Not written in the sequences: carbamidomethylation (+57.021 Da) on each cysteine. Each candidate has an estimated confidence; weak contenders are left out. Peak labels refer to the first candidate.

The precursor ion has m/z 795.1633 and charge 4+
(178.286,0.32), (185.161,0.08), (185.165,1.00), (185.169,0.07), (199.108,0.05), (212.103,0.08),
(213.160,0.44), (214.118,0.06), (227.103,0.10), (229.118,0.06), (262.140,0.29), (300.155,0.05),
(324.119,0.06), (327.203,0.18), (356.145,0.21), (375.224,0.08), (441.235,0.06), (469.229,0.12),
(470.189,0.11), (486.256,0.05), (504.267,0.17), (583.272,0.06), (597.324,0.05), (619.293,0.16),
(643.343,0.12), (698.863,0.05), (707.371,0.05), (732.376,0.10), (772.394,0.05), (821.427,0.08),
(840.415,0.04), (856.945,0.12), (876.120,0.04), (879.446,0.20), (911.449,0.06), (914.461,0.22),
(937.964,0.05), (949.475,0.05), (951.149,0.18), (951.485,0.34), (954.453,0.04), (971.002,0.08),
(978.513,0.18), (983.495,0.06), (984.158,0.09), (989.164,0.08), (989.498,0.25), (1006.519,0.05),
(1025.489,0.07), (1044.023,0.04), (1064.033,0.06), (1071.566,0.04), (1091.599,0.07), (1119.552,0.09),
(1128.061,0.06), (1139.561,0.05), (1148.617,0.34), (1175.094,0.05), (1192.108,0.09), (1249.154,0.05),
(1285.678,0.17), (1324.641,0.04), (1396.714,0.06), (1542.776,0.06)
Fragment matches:
ion	m/z
y2+	262.140
y3+	375.224
y4+	504.267
y5+	619.293
y6+	732.376
y7+	879.446
y8+	978.513
y9+	1091.599
y10+	1148.617
y11+	1285.678
y11++	643.343
y12++	707.371
y13+	1542.776
y14++	821.427
y15++	856.945
y16++	914.461
y17++	971.002
y18++	1006.519
y19++	1064.033
y20++	1128.061
y21++	1192.108
y25+++	951.149
y26+++	989.164
b2+	213.160
b3+	327.203
b19++	1044.023
y4-H2O+	486.256
y12-NH3+	1396.714
y12-NH3++	698.863
y20-NH3++	1119.552
a2+	185.165
internal-PE-CO	199.108
internal-NP	212.103
internal-VN	214.118
internal-PE	227.103
internal-ID	229.118
internal-DAI	300.155
internal-PEE	356.145
internal-PEEL	469.229
internal-NPEE	470.189
internal-PEELK	597.324
y25+++ isotope	951.485
y26+++ isotope	989.498
Best candidate: LVNPEELKQDAIDAVEQHGIVFIDEIDK
Estimated probability: 99%
Mods: none
Chemical formula: C141H225N35O48
Mass error: -0.0 ppm
Backbone bonds with an ion: 22 of 27
Taxon: Escherichia coli
Order not fixed by the main ion series: L1-V2, P4-L7, D27-K28

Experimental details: The analysed material came from Escherichia coli. The study develops and validates false-discovery-rate estimation for protein-protein interactions identified by crosslinking mass spectrometry in E. coli. In this dataset, complexes affinity-purified from E. coli K12 strains with endogenously SPA-tagged RpoB, NusG or YacL were crosslinked with the photoactivatable crosslinker sulfo-SDA. Crosslinked peptides were separated by size exclusion and acquired per fraction in duplicate injections to map the binding site of YacL on RNA polymerase. The sample: run type: fraction series; strain: K12; material: affinity pull-down eluate from cell lysate; genotype: SPA-tagged nusG; treatment: anti-FLAG pull-down, bait NusG; extract: sulfo-SDA crosslinked tryptic peptides, peptide size exclusion fraction; fraction: SEC fraction 06. Proteolysis was carried out with trypsin. Spectrometer: Orbitrap Fusion Lumos.